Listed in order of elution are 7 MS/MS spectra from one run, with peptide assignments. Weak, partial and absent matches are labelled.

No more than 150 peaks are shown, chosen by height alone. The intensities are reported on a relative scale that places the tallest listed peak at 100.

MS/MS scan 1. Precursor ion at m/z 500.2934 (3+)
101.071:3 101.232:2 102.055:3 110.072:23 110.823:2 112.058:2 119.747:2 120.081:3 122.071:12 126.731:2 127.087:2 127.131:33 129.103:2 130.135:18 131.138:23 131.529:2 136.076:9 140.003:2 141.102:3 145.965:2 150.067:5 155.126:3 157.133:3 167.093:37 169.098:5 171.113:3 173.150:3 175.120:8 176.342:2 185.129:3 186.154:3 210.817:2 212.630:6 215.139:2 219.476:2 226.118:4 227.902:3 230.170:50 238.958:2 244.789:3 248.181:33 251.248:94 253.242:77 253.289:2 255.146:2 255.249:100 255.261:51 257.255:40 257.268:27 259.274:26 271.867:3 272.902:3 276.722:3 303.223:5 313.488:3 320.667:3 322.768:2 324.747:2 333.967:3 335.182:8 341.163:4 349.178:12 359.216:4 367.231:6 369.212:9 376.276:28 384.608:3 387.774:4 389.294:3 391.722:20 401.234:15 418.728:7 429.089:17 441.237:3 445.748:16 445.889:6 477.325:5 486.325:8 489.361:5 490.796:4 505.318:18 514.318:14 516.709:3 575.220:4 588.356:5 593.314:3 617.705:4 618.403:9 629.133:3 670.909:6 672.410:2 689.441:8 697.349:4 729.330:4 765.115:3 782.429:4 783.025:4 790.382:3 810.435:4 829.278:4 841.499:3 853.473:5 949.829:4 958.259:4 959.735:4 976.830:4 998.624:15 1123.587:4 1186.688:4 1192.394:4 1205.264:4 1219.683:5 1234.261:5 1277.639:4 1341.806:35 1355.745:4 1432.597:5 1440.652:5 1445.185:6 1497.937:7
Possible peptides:
1. (tmt)-H(cam)DTGIALEK(tmt), speculative
2. (tmt)-HD(cam)TGIALEK(tmt), speculative
The site of the modification is ambiguous.
Neutral mass: 1497.858 Da
Peak labels (first sequence): 376.276 y1, 505.318 y2, 618.403 y3, 689.441 y4, 212.630 b1(2+), 320.667 b3(2+), 697.349 b4, 349.178 b4(2+), 810.435 b5, 441.237 b6(2+), 1123.587 b8, 672.410 y4-NH3, 102.055 E immonium, 110.072 H immonium, 230.170 tag ion, 127.131 tag reporter, 130.135 tag reporter, 131.138 tag reporter

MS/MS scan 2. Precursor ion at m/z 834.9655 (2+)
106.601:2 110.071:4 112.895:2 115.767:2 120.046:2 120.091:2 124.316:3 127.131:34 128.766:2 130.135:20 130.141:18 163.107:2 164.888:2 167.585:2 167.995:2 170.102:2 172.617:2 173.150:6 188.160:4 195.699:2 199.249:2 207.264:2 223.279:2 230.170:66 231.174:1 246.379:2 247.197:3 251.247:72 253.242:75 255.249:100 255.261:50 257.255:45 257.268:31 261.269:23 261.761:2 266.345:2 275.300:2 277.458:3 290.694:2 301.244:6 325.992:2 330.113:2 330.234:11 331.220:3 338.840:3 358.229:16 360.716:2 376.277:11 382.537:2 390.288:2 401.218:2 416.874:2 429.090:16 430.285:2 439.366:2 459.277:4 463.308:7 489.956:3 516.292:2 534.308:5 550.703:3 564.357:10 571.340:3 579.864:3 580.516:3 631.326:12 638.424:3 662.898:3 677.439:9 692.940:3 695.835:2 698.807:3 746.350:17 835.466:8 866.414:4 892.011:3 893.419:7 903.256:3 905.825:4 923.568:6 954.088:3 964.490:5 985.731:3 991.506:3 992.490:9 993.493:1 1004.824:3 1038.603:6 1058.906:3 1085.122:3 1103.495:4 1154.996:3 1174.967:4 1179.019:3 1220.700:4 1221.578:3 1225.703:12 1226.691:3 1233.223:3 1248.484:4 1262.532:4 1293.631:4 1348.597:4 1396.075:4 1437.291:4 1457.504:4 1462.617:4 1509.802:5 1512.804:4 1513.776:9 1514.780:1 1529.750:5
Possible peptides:
1. (tmt)-QTGN(deam)DFVITSK(tmt), firm
Calculated mass: 1667.9136 Da
Bond coverage: 10 of 10
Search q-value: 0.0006
From protein: Fatty acid-binding protein, liver-type (A0A3Q2GN34)
Neutral mass: 1667.916 Da
Stretches of unproven order: none
Peak labels: 376.277 y1, 463.308 y2, 564.357 y3, 677.439 y4, 923.568 y6, 1038.603 y7, 358.229 b1, 459.277 b2, 516.292 b3, 631.326 b4, 746.350 b5, 893.419 b6, 992.490 b7, 330.234 a1, 964.490 a7, 230.170 tag ion, 127.131 tag reporter, 130.135 tag reporter, 130.141 tag reporter, 231.174 tag ion M+1, 993.493 b7 M+1

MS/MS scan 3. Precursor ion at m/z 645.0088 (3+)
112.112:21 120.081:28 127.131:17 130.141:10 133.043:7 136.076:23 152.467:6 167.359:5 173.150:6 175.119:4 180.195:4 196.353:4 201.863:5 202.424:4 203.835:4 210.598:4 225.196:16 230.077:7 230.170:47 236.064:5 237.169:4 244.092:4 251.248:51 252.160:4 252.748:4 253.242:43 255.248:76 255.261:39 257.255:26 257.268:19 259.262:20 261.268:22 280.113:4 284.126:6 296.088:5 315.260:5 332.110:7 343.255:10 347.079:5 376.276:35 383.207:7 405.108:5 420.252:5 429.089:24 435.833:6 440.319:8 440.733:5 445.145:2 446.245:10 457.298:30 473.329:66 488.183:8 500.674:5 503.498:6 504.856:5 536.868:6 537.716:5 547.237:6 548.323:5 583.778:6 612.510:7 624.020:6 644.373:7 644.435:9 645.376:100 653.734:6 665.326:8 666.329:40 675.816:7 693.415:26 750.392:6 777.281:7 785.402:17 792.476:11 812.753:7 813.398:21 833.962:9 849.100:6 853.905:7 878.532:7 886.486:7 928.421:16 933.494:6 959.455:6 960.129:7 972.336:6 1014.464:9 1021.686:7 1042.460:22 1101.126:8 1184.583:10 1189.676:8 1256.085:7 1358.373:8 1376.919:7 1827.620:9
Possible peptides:
1. (tmt)-ESYGFN(deam)NVVGYPK(tmt), good
Calculated mass: 1932.0035 Da
Bond coverage: 9 of 12
Neutral mass: 1932.005 Da
Stretches of unproven order: E1-S2, Y3-G4, G10-Y11
Peak labels: 376.276 y1, 473.329 y2, 237.169 y2(2+), 693.415 y4, 792.476 y5, 446.245 b2, 666.329 b4, 813.398 b5, 928.421 b6, 1042.460 b7, 785.402 a5, 120.081 F immonium, 136.076 Y immonium, 230.170 tag ion, 127.131 tag reporter, 130.141 tag reporter

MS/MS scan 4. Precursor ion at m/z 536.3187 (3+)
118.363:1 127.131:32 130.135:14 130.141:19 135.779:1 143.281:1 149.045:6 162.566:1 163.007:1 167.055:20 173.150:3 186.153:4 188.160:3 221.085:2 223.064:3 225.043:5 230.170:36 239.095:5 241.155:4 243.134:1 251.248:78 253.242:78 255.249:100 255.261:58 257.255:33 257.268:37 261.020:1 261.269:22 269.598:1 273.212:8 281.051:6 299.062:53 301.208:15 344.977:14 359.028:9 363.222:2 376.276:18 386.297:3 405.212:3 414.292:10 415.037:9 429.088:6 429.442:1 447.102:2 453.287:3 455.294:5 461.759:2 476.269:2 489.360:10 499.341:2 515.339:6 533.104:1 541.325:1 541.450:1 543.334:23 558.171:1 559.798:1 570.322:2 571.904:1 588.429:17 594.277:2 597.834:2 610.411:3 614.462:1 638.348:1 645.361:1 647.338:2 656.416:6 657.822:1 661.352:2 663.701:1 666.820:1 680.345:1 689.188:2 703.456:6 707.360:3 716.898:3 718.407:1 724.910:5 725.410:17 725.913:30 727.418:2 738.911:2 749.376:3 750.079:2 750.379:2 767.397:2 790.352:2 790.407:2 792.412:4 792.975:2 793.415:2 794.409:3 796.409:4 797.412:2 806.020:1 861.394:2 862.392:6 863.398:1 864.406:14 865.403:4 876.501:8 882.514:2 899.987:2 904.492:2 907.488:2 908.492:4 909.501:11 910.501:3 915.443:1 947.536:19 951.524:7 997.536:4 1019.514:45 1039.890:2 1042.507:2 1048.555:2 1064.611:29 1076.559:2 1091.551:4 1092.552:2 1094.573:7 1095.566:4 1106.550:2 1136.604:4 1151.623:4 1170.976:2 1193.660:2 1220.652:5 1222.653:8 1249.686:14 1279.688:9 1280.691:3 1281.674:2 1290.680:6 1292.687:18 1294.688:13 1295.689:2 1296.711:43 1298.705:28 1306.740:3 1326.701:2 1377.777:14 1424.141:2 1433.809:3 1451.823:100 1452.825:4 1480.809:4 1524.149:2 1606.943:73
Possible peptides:
1. (tmt)-ALELPEDVIK(tmt) with a sodium ion in place of a proton (+21.982 Da) (unlocalised), good
From protein: Fatty acid-binding protein, liver-type (A0A3Q2GN34)
Neutral mass: 1605.934 Da
Peak labels: 376.276 y1, 489.360 y2, 588.429 y3, 703.456 y4, 951.524 y6, 476.269 y6(2+), 1064.611 y7, 1193.660 y8, 1306.740 y9, 301.208 b1, 414.292 b2, 543.334 b3, 656.416 b4, 904.492 b6, 1019.514 b7, 645.361 y9-NH3(2+), 273.212 a1, 386.297 a2, 515.339 a3, 876.501 a6, 1606.943 precursor, 230.170 tag ion, 127.131 tag reporter, 130.135 tag reporter, 130.141 tag reporter

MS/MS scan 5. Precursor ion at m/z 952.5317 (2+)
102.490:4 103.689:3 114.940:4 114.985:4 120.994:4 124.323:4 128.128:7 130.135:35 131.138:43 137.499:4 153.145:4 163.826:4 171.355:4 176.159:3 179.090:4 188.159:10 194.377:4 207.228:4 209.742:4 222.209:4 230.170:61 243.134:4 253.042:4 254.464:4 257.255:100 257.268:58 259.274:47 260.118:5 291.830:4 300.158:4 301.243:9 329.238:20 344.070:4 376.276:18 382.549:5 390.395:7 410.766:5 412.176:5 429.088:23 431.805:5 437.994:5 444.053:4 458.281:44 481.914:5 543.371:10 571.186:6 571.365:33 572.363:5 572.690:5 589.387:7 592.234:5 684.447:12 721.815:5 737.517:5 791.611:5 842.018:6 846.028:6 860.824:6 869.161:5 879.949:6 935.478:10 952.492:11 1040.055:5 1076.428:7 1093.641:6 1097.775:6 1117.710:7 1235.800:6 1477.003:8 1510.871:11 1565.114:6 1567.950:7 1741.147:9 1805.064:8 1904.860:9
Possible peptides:
1. (tmt)-VELLLGN(deam)GEC(cam)NVK(tmt), good
Calculated mass: 1903.0490 Da
Bond coverage: 7 of 12
Neutral mass: 1903.049 Da
Stretches of unproven order: L5-N7, G8-C10, N11-V12
Peak labels: 376.276 y1, 589.387 y3, 935.478 y6, 329.238 b1, 458.281 b2, 571.365 b3, 684.447 b4, 301.243 a1, 543.371 a3, 230.170 tag ion, 128.128 tag reporter, 130.135 tag reporter, 131.138 tag reporter, 572.363 b3 M+1

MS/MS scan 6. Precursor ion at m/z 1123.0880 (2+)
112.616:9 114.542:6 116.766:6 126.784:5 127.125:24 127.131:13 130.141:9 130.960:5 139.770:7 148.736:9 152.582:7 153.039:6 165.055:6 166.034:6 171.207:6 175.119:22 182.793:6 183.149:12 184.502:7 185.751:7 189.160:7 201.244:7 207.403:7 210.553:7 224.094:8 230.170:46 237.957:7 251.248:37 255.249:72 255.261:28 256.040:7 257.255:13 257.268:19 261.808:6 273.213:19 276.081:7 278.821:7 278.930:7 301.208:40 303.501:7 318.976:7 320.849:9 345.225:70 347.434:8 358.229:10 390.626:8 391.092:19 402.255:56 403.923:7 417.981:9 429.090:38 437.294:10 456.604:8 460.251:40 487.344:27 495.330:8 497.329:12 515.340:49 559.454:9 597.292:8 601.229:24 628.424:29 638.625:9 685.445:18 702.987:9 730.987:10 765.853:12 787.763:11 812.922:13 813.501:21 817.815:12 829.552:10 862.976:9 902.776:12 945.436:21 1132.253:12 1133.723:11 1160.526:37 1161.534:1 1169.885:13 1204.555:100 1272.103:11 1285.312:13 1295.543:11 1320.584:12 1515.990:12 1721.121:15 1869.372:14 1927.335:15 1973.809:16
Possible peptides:
1. (tmt)-ATLIGQLN(deam)GTTPIC(cam)DDIGR, good
Calculated mass: 2244.1623 Da
Bond coverage: 10 of 18
From protein: Mitochondrial-processing peptidase subunit beta (A0A3Q2CQY4)
Neutral mass: 2244.161 Da
Stretches of unproven order: L7-N8, G9-D15, I17-G18
Peak labels: 175.119 y1, 345.225 y3, 460.251 y4, 1204.555 y11, 301.208 b1, 402.255 b2, 515.340 b3, 628.424 b4, 685.445 b5, 813.501 b6, 497.329 b3-H2O, 273.213 a1, 487.344 a3, 391.092 int(C(cam)DD), 601.229 int(PIC(cam)DD), 230.170 tag ion, 127.125 tag reporter, 127.131 tag reporter, 130.141 tag reporter

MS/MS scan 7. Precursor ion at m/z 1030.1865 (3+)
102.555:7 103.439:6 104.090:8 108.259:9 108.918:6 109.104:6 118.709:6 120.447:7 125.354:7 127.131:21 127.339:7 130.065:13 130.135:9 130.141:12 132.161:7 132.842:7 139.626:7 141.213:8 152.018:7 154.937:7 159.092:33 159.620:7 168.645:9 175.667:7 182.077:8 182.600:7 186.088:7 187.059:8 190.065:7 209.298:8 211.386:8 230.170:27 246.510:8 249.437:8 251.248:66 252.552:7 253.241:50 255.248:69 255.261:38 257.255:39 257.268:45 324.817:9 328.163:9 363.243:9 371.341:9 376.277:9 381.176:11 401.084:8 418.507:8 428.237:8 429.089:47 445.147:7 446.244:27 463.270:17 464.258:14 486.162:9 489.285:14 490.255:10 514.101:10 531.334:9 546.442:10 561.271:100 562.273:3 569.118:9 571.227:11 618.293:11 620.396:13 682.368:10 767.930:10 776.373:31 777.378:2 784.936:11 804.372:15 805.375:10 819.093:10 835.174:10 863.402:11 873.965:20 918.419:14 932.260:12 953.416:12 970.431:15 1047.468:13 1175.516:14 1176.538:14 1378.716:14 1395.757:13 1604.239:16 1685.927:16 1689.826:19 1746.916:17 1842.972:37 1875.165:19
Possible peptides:
1. (tmt)-SEN(deam)GWWGAGAPPDAEEDVTIRPFK(tmt), good
Calculated mass: 3087.5344 Da
Bond coverage: 8 of 23
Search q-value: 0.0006
From protein: Epoxide hydrolase (A0A3Q2G855)
Neutral mass: 3087.538 Da
Stretches of unproven order: S1-E2, W6-G7, A8-A10, P11-R21, P22-F23
Peak labels: 376.277 y1, 620.396 y3, 1842.972 y14, 446.244 b2, 561.271 b3, 618.293 b4, 804.372 b5, 1047.468 b7, 428.237 b2-H2O, 776.373 a5, 186.088 int(GAG), 381.176 int(APPD), 159.092 W immonium, 230.170 tag ion, 127.131 tag reporter, 130.135 tag reporter, 130.141 tag reporter, 562.273 b3 M+1, 777.378 a5 M+1, 805.375 b5 M+1

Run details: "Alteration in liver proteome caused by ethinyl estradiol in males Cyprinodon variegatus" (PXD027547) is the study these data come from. The biological material was derived from Cyprinodon variegatus. Sample details: run type: fraction series; material: liver; sex: male; TMT mix: 5 ethinyl estradiol 100 ng/L pools and 5 solvent control (DMSO) pools; time: 7 days exposure. The protein sample was treated with trypsin for digestion. These spectra were measured on LTQ Orbitrap Elite.